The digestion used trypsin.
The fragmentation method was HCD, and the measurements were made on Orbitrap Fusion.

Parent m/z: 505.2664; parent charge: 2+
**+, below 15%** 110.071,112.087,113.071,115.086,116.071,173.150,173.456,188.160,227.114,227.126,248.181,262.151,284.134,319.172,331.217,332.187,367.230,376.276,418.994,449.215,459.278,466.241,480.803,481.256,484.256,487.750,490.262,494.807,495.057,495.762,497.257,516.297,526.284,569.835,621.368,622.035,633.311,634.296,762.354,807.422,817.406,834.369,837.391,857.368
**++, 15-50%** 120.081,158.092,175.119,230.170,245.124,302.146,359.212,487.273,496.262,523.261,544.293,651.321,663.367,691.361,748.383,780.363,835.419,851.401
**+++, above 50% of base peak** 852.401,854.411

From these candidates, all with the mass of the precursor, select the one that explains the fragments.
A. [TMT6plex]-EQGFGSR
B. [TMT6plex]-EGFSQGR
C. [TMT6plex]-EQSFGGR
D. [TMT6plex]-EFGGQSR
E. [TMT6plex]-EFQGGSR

Answer: A

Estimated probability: 0.99
Fragment ions: 175.119 is y1; 262.151 is y2; 319.172 is y3; 466.241 is y4; 523.261 is y5; 651.321 is y6; 359.212 is b1; 487.273 is b2; 544.293 is b3; 691.361 is b4; 748.383 is b5; 835.419 is b6; 158.092 is y1-NH3; 245.124 is y2-NH3; 302.146 is y3-NH3; 449.215 is y4-NH3; 633.311 is y6-H2O; 634.296 is y6-NH3; 526.284 is b3-H2O; 817.406 is b6-H2O; 331.217 is a1; 459.278 is a2; 516.297 is a3; 663.367 is a4; 807.422 is a6; 496.262 is prec-H2O^2; 112.087 is R-NH3 immonium; 120.081 is F immonium; 230.170 is whole tag